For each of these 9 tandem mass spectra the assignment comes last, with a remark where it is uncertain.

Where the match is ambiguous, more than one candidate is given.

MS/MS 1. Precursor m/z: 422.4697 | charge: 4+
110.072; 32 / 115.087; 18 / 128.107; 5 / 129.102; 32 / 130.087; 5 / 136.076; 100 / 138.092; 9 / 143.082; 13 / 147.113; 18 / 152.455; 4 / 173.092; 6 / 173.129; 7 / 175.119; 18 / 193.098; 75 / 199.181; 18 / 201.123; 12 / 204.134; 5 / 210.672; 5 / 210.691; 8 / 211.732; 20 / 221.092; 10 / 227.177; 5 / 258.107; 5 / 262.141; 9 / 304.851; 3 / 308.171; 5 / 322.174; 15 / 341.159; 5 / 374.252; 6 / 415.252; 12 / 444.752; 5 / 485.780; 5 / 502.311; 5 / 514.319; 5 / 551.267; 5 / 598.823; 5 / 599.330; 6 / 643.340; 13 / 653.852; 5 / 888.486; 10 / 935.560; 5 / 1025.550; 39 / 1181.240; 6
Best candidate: GYAAEGIHGDLTQAKR 90%
Formula: C72H115N23O24 | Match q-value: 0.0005 | Stretches of unproven order: G1-Y2, A3-I7, G9-T12, A14-K15
Assigned peaks:
immonium H: 110.072
internal AA-CO: 115.087
immonium Y: 136.076
internal AA: 143.082
y1: 175.119
a2: 193.098
b2: 221.092
internal AEG: 258.107
internal GIH: 308.171
y3: 374.252
y8 2+: 444.752
y4: 502.311
y12-H2O 2+: 653.852
y8: 888.486
y9: 1025.550

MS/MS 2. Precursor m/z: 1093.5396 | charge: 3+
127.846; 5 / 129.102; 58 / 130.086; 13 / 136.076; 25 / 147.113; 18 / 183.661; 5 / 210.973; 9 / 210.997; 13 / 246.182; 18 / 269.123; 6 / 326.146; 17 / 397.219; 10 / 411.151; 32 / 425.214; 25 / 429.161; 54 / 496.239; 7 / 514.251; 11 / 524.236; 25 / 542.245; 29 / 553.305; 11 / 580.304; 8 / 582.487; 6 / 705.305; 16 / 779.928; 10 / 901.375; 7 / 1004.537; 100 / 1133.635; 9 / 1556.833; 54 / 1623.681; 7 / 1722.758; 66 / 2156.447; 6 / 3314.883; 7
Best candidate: (pyro)-QTDTIYFTSHMDTVVPGNGVKPVVENGYVK 90%
Formula: C147H224N36O47S | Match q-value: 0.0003 | Stretches of unproven order: Q1-T4, F7-V14, P16-K21, P22-E25, N26-Y28
Assigned peaks:
y1-H2O: 129.102
y1-NH3: 130.086
immonium Y: 136.076
y1: 147.113
y2: 246.182
internal PGN: 269.123
internal TSH: 326.146
b4-H2O: 411.151
internal PGNGV: 425.214
b4: 429.161
a5: 514.251
b5-H2O: 524.236
b5: 542.245
internal PGNGVK: 553.305
y5: 580.304
b6: 705.305
y9: 1004.537
y15: 1556.833
b14: 1623.681
b15: 1722.758

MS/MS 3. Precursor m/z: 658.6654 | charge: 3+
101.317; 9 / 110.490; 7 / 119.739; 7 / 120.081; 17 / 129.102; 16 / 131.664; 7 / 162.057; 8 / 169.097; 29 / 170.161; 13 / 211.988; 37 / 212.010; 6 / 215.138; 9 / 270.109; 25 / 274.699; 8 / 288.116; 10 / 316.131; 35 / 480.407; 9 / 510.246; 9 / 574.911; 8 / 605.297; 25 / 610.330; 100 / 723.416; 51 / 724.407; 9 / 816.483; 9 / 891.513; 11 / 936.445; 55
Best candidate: RLAGPDIPAM(ox)PYAPTMEK 90%
Formula: C87H140N22O26S2 | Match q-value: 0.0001 | Stretches of unproven order: R1-D6, P8-A9, P11-A13, P14-K18
Assigned peaks:
y1-H2O: 129.102
internal PA: 169.097
internal GPD: 270.109
internal PAM(ox): 316.131
y5: 605.297
b6: 610.330
b7: 723.416
b9: 891.513
y8: 936.445

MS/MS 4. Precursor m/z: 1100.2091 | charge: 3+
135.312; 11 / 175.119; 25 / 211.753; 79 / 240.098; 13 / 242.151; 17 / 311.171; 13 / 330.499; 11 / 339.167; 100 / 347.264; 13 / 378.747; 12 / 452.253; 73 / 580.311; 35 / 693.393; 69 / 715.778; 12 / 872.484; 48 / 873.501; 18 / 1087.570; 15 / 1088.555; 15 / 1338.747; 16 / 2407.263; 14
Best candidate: (pyro)-QQVLQLLGSNETGSSAAGTNSNANTPTLDSLAR 90%
Formula: C135H224N42O54 | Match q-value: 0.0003 | Stretches of unproven order: Q1-Q2, L7-A23, N24-T25, P26-A32
Assigned peaks:
y1: 175.119
b2: 240.098
internal LQ: 242.151
a3: 311.171
b3: 339.167
b4: 452.253
b5: 580.311
b6: 693.393
y8: 872.484
y10: 1087.570

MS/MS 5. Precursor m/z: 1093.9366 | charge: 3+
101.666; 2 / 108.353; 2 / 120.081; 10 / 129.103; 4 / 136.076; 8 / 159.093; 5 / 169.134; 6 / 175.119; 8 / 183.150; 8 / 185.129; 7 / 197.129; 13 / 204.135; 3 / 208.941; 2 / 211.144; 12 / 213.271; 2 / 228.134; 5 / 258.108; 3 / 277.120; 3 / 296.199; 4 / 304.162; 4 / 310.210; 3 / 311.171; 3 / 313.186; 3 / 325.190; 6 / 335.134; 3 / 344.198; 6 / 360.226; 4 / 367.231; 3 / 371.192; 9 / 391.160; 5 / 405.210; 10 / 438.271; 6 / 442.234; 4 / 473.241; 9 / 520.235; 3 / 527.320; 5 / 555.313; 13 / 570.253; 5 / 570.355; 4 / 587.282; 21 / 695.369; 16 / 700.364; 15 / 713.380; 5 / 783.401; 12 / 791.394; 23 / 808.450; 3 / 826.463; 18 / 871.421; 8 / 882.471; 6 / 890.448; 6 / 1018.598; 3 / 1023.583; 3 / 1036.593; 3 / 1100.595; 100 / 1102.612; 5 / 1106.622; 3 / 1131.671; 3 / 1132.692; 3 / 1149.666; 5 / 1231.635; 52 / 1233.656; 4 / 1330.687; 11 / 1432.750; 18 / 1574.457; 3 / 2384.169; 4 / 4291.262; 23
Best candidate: IALQELSAPLIPVFENITVMPLVGTIDTER 90%
Formula: C149H247N35O45S | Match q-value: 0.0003 | Stretches of unproven order: I1-A2, L3-E5, L6-A8, P9-L10, I11-T18, P21-L22, G24-I26
Assigned peaks:
immonium F: 120.081
internal PV-CO: 169.134
y1: 175.119
internal PL-CO: 183.150
b2: 185.129
internal PV: 197.129
internal PL: 211.144
internal NI: 228.134
internal QE: 258.108
internal FE: 277.120
y2: 304.162
internal IPV: 310.210
internal ALQ: 313.186
internal PVF: 344.198
internal PLVG: 367.231
internal LQE: 371.192
internal FEN: 391.160
y3: 405.210
internal PVFE: 473.241
y4: 520.235
a5: 527.320
b5: 555.313
internal PVFEN: 587.282
internal PVFENI: 700.364
y7: 791.394
b8-H2O: 808.450
b8: 826.463
y8: 890.448
b10-H2O: 1018.598
b10: 1036.593
y10: 1100.595
b11-H2O: 1131.671
y11: 1231.635
y12: 1330.687

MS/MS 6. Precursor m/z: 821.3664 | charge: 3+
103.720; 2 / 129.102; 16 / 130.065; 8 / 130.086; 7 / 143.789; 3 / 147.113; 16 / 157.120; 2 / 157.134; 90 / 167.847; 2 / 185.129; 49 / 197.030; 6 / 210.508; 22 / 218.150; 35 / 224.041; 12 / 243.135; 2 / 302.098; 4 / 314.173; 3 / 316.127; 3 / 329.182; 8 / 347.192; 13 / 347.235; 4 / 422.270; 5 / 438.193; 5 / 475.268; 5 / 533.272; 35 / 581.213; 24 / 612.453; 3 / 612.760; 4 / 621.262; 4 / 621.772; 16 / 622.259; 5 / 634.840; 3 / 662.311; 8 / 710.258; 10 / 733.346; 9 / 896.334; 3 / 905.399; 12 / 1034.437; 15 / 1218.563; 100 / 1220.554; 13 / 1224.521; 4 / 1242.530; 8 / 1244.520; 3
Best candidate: FNEGTLLSAM(ox)ENPSAFM(ox)QGEEK 60% / something else 40%
Assigned peaks:
y1-H2O: 129.102
y1-NH3: 130.086
y1: 147.113
b6: 662.311

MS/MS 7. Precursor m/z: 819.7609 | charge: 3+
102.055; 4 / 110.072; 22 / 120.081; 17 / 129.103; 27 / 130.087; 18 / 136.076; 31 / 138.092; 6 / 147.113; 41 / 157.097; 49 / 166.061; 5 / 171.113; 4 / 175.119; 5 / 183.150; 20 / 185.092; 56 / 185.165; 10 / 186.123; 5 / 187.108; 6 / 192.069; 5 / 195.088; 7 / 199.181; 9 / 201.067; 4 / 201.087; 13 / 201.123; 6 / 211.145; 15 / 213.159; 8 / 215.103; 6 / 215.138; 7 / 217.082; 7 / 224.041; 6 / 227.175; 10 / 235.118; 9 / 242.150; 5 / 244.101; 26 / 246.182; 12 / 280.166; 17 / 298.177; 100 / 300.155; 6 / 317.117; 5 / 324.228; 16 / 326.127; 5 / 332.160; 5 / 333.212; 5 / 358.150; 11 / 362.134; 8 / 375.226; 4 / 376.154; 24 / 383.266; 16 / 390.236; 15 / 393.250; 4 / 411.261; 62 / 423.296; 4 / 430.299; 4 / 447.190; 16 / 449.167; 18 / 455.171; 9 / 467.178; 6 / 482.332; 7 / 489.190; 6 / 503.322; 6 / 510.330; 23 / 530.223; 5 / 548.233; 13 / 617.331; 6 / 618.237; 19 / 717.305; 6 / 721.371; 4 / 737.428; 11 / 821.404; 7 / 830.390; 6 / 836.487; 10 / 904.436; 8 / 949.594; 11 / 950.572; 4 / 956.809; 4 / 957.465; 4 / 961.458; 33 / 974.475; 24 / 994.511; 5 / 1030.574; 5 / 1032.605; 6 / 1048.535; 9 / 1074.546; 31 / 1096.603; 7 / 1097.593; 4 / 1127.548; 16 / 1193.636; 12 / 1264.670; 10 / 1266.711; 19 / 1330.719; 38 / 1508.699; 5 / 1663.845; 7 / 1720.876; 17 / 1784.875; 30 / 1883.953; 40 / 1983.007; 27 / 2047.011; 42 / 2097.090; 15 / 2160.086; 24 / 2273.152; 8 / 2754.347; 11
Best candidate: SPILVYGHMEPHM(ox)IVSFLGSVK 99%
Formula: C113H177N27O30S2 | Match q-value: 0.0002 | Stretches of unproven order: S1-P2, G7-E10
Assigned peaks:
immonium E: 102.055
immonium H: 110.072
immonium F: 120.081
y1-H2O: 129.103
y1-NH3: 130.087
immonium Y: 136.076
y1: 147.113
a2: 157.097
internal LG: 171.113
internal PI-CO: 183.150
b2: 185.092
internal LV-CO: 185.165
y4-NH3 2+: 187.108
internal GH: 195.088
internal IL-CO: 199.181
internal PI: 211.145
internal LV: 213.159
internal IL: 227.175
internal PH: 235.118
y2: 246.182
b3-H2O: 280.166
b3: 298.177
internal PIL: 324.228
internal GHM: 326.127
y3: 333.212
internal YGH: 358.150
a4: 383.266
y4: 390.236
b4-H2O: 393.250
b4: 411.261
internal PILV: 423.296
internal GHME: 455.171
a5: 482.332
internal YGHM: 489.190
y5: 503.322
b5: 510.330
y11 2+: 617.331
y13-H2O 2+: 721.371
y7: 737.428
y8: 836.487
b16 2+: 904.436
y17 2+: 974.475
y10-CH4SO: 1032.605
y10: 1096.603
b10: 1127.548
y12-CH4SO: 1266.711
y12: 1330.719
b13: 1508.699
b15: 1720.876
y16: 1784.875
y17-CH4SO: 1883.953
y18-CH4SO: 1983.007
y18: 2047.011
y19: 2160.086
y20: 2273.152

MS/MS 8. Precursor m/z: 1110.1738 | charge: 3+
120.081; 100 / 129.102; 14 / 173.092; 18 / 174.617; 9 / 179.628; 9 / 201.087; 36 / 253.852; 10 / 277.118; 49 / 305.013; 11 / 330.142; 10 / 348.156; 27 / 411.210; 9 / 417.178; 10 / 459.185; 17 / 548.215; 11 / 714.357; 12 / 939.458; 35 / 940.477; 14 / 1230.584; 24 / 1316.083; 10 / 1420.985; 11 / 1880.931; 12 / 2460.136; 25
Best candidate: EAFEAC[+71.0371]M[+15.9949]PIFSLMGENIQYQGPAGSGQHTK 30% / EAFEAC[+71.0371]MPIFSLM[+15.9949]GENIQYQGPAGSGQHTK 30% / something else 40%
Assigned peaks (best match):
immonium F: 120.081
y1-H2O: 129.102
a2: 173.092
b2: 201.087
internal FE: 277.118
b3-H2O: 330.142
b3: 348.156
b4-H2O: 459.185
y7: 714.357
y10: 939.458
y12: 1230.584

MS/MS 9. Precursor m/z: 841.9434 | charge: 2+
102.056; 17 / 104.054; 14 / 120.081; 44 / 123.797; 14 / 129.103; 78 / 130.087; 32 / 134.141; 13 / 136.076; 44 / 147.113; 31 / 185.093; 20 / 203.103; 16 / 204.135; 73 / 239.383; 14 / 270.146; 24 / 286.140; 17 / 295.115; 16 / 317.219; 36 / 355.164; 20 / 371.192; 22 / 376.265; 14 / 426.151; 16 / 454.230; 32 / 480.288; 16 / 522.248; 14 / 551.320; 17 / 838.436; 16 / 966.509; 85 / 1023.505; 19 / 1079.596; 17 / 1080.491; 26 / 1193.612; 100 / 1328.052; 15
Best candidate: TTTSVNLGAC[+71.0371]LAYIGK 90%
Assigned peaks:
y1-H2O: 129.103
y1-NH3: 130.087
immonium Y: 136.076
y1: 147.113
b2-H2O: 185.093
b2: 203.103
y2: 204.135
b3-H2O: 286.140
y3: 317.219
y4: 480.288
y5: 551.320
y9: 966.509
y10: 1079.596

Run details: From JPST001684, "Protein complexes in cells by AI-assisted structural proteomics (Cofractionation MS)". Sample from Bacillus subtilis subsp. subtilis str. 168. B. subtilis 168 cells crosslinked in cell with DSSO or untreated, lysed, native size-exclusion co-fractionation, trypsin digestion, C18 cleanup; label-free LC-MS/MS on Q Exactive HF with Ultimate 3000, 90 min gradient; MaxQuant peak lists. The proteins underwent trypsin digestion.